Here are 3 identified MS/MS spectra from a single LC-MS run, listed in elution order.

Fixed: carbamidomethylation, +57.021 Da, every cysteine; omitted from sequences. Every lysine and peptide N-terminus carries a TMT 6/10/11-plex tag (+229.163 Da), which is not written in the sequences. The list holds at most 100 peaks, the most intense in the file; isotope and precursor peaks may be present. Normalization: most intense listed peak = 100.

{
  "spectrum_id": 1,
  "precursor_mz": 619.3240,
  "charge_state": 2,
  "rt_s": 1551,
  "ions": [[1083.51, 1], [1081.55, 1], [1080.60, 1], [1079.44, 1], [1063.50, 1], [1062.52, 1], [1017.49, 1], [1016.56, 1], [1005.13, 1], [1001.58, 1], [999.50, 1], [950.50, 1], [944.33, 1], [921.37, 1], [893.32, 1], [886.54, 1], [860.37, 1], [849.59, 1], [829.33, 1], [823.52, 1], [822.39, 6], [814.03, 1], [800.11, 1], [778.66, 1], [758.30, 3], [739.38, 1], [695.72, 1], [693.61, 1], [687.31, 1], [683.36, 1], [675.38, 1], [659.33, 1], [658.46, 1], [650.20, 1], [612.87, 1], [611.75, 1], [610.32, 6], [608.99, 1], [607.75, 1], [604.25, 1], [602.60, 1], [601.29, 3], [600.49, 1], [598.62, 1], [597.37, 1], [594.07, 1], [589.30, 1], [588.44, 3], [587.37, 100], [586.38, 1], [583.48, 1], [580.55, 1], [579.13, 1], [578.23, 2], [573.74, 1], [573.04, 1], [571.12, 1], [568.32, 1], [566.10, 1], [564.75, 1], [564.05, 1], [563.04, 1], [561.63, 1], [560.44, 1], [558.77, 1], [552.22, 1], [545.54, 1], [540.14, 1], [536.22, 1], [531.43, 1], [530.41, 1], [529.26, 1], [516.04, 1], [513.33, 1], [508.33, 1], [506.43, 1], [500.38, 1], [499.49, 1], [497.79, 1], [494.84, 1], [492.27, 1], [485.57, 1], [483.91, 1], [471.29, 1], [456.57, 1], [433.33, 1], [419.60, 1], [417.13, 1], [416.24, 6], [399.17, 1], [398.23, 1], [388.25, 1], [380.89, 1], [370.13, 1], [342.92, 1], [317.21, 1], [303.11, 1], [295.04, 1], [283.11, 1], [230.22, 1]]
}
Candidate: SVM[Oxidation]SGDQLR
Chance of being right: 90%
Other candidates: none in contention
Calculated mass: 1236.6335 Da
From protein: GTPase-activating protein and VPS9 domain-containing protein 1 (GAPVD1, Q14C86)
Order not fixed by the main ion series: S1-R9
Matched peaks:
- 610.32: precursor-H2O++

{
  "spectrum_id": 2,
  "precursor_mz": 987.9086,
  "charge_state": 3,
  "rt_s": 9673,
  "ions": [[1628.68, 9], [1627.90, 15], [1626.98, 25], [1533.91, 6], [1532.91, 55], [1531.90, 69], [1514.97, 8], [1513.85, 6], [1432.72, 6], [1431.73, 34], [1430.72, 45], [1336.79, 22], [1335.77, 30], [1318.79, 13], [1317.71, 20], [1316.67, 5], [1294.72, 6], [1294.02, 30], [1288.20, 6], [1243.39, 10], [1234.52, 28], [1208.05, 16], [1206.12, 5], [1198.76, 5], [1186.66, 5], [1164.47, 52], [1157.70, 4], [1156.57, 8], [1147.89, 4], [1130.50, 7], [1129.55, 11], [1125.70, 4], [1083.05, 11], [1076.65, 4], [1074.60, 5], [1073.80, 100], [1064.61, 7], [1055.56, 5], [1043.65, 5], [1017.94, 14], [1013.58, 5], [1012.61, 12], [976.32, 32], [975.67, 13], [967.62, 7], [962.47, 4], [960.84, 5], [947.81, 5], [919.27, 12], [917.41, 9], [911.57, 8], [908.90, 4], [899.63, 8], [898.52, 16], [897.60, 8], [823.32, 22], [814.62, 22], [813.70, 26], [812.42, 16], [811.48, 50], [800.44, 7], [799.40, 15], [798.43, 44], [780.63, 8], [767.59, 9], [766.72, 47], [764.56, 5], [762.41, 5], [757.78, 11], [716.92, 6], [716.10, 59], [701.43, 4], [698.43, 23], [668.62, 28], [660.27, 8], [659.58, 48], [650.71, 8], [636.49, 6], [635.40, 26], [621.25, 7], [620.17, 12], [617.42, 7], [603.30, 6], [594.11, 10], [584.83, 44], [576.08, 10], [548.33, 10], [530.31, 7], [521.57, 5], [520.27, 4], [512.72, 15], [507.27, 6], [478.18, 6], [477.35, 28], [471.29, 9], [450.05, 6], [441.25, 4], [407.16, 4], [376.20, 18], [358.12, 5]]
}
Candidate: GAILNISSGSGMLPVPLLTIYSATK
Chance of being right: 99%
Other candidates: none in contention
Calculated mass: 2960.7026 Da
From protein: Very-long-chain 3-oxoacyl-CoA reductase (HSD17B12, Q53GQ0)
Order not fixed by the main ion series: G1-A2, L4-N5, S8-S10, P16-L17
Matched peaks:
- 1073.80: b20-H2O++
- 1531.90: y12
- 716.10: b13++
- 1532.91: y12 M+1
- 1164.47: b21++
- 811.48: b6
- 659.58: b12++
- 766.72: y12++
- 1430.72: b13
- 798.43: y5
- 1431.73: b13 M+1
- 1335.77: y10
- 1294.02: b24++ or y23-H2O++
- 477.35: y2
- 668.62: y10++
- 635.40: y4
- 1626.98: b15 or y13-H2O
- 698.43: b5
- 823.32: y13++
- 1336.79: y10 M+1
- 1317.71: b12
- 376.20: y1
- 812.42: b6 M+1
- 1208.05: b22++
- 898.52: b7
- 799.40: y5 M+1
- 975.67: b18++
- 1012.61: y7
- 919.27: b17++
- 1129.55: b10
- 1083.05: b20++
- 1243.39: b23++
- 548.33: y3
- 471.29: b3
- 917.41: y15++
- 899.63: b7 M+1
- 911.57: y6
- 967.62: b8-H2O
- 1130.50: b10 M+1
- 530.31: y3-H2O
- 617.42: y4-H2O
- 478.18: y2 M+1
- 1513.85: y12-H2O
- 636.49: y4 M+1
- 1198.76: b22-H2O++
- 764.56: b14++
- 1186.66: b11
- 1013.58: y7 M+1
- 358.12: b2
- 1125.70: y8

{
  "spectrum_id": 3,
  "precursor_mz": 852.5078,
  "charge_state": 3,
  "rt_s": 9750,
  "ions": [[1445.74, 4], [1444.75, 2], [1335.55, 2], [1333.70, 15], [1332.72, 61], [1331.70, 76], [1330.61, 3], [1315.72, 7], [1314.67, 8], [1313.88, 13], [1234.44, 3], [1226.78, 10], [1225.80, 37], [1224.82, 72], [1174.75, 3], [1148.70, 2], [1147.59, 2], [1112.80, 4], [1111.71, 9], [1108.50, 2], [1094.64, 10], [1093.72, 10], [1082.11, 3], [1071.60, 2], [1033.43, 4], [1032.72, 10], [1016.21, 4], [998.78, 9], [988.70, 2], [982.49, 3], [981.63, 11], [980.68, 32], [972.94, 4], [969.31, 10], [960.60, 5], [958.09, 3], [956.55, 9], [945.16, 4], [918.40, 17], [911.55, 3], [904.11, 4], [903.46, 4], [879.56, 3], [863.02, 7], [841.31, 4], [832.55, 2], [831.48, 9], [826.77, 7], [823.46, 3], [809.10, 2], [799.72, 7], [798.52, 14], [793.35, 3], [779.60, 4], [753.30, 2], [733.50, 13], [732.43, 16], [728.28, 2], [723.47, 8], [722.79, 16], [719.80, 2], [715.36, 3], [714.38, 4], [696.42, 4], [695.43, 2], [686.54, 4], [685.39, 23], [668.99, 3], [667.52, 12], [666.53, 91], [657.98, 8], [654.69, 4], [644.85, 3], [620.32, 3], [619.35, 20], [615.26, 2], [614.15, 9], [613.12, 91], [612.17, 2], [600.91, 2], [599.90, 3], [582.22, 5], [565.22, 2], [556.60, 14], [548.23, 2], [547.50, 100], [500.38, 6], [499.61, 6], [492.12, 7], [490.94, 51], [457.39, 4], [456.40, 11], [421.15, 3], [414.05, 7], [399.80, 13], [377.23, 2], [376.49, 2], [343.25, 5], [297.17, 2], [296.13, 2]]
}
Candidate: LSALALLSLLPSDNSVIQDK
Chance of being right: 99%
Other candidates: none in contention
Calculated mass: 2554.4987 Da
From protein: Importin-11 (IPO11, Q9UI26)
Order not fixed by the main ion series: S2-A5, P11-S12, Q18-K20
Matched peaks:
- 613.12: b10++
- 666.53: y10++
- 1331.70: y10
- 1224.82: b10
- 1332.72: y10 M+1
- 1225.80: b10 M+1
- 980.68: b8-H2O
- 685.39: b5
- 619.35: y3
- 918.40: y6
- 722.79: y11++
- 732.43: y4
- 798.52: b6
- 556.60: b9++
- 399.80: b6++
- 456.40: b7++
- 981.63: b8-H2O M+1
- 1032.72: y7
- 1093.72: b9-H2O
- 969.31: b17++
- 831.48: y5
- 1111.71: b9
- 998.78: b8
- 863.02: b15++
- 799.72: b6 M+1
- 343.25: b1
- 686.54: b5 M+1
- 779.60: y12++
- 1112.80: b9 M+1
- 911.55: b7
- 620.32: y3 M+1
- 879.56: y14++
- 1147.59: y8
- 1444.75: y11
- 1148.70: y8 M+1
- 832.55: y5 M+1

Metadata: Organism of origin: Homo sapiens. Recorded for this sample: fraction: 18. The protein sample was treated with trypsin for digestion. The instrument was Orbitrap Fusion Lumos, and the fragmentation method was CID. Low-resolution MS/MS; allow 0.5 m/z on fragment masses.